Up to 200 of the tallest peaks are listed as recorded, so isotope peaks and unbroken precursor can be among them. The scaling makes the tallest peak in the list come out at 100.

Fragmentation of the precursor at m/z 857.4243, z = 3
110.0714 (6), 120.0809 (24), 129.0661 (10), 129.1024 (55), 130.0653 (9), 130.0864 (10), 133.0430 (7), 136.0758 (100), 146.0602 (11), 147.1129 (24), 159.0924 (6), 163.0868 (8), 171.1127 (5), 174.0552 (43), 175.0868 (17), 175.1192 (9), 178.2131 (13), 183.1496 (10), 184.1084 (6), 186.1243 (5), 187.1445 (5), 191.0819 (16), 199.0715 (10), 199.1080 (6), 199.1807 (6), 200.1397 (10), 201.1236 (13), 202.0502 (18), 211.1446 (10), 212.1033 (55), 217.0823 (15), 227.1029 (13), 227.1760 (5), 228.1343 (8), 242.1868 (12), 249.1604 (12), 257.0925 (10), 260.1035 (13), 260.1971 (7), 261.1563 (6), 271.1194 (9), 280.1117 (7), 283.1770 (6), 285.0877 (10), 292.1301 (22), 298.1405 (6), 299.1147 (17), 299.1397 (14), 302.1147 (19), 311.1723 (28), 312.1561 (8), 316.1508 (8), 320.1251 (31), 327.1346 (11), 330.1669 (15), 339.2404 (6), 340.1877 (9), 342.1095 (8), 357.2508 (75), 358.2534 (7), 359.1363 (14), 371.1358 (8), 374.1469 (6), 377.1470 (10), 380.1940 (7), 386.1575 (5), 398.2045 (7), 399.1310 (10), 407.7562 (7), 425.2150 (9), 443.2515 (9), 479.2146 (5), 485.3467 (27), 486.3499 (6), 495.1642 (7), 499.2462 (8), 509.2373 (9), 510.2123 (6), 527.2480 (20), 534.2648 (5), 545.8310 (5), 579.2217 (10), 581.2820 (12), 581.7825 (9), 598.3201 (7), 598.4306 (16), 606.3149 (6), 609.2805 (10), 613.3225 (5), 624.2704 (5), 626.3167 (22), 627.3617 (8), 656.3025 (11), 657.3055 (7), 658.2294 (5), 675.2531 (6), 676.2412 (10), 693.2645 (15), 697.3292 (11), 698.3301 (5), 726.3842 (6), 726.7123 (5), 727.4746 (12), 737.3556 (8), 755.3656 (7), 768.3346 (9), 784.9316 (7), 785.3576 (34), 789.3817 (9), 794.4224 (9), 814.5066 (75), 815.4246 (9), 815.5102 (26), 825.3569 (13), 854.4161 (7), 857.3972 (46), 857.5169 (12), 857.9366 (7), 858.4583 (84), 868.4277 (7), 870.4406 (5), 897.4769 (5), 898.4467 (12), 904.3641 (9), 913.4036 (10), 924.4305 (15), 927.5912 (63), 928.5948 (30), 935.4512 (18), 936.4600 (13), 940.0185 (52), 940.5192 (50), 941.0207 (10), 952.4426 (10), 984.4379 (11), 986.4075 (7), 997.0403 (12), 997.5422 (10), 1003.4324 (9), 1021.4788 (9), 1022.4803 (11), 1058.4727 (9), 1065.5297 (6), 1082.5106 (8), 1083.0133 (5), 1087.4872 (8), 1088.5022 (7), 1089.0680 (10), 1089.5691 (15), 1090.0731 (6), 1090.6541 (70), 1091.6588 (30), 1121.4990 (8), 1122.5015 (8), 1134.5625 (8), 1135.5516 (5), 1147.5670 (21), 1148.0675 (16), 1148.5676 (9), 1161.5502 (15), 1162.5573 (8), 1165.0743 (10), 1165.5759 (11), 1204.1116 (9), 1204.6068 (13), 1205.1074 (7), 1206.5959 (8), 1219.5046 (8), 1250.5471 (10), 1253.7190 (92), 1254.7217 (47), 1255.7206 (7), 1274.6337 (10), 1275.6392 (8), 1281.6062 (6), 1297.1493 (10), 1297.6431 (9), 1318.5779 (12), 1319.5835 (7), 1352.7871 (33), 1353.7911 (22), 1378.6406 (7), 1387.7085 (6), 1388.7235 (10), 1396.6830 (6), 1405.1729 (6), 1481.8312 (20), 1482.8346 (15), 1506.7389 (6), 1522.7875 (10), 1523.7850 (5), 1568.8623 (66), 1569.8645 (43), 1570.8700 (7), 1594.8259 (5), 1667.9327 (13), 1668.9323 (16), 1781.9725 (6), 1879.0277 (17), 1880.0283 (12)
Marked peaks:
| m/z | ion |
|---|---|
| 129.1024 | y1-H2O |
| 130.0864 | y1-NH3 |
| 136.0758 | Y immonium |
| 147.1129 | y1 |
| 159.0924 | W immonium |
| 183.1496 | int(PI-CO) |
| 184.1084 | int(PN-CO) |
| 199.0715 | int(SE-H2O) |
| 201.1236 | int(LS) |
| 211.1446 | int(PI) |
| 212.1033 | int(PN) |
| 217.0823 | int(SE) |
| 242.1868 | y2-H2O |
| 260.1035 | int(GW[Oxidation]) |
| 260.1971 | y2 |
| 298.1405 | int(VSE-H2O) |
| 299.1397 | int(SPN) |
| 311.1723 | int(PNV) |
| 312.1561 | int(LSE-H2O) |
| 316.1508 | int(VSE) |
| 327.1346 | int(YY) |
| 330.1669 | int(LSE) |
| 339.2404 | y3-H2O |
| 357.2508 | y3 |
| 358.2534 | y3 isotope |
| 398.2045 | int(SPNV) |
| 407.7562 | y7^2 |
| 443.2515 | int(LSEL) |
| 479.2146 | int(SEVY) |
| 485.3467 | y4 |
| 486.3499 | y4 isotope |
| 527.2480 | int(YYLS) |
| 545.8310 | y9^2 |
| 598.4306 | y5 |
| 626.3167 | int(PNVSEV) |
| 627.3617 | y10^2 |
| 727.4746 | y6 |
| 784.9316 | y13^2 |
| 814.5066 | y7 |
| 815.5102 | y7 isotope |
| 927.5912 | y8 |
| 928.5948 | y8 isotope |
| 940.0185 | y16^2 |
| 940.5192 | y16^2 isotope |
| 941.0207 | y16^2 2nd isotope |
| 1090.6541 | y9 |
| 1091.6588 | y9 isotope |
| 1253.7190 | y10 |
| 1254.7217 | y10 isotope |
| 1255.7206 | y10 2nd isotope |
| 1352.7871 | y11 |
| 1353.7911 | y11 isotope |
| 1481.8312 | y12 |
| 1482.8346 | y12 isotope |
| 1568.8623 | y13 |
| 1569.8645 | y13 isotope |
| 1570.8700 | y13 2nd isotope |
| 1667.9327 | y14 |
| 1668.9323 | y14 isotope |
| 1781.9725 | y15 |
| 1879.0277 | y16 |
| 1880.0283 | y16 isotope |
Assignment: [Acetyl]-W[Oxidation]TGW[Oxidation]SPNVSEVYYLSELKPIK [90%]
Mods: acetylation on the N-terminus, oxidation on W1 and oxidation on W4; Calculated mass: 2569.2741 Da; Matched intensity: 50%; Bonds covered: 16 of 20; Order taken from the database: W1-S5

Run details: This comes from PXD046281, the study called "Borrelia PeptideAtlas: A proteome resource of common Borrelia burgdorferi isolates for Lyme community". Source species: Borreliella burgdorferi. Recorded for this sample: run type: fraction series; strain: B31-5A4; extract: total proteome, high pH reversed-phase fractionation; fraction: fraction 12.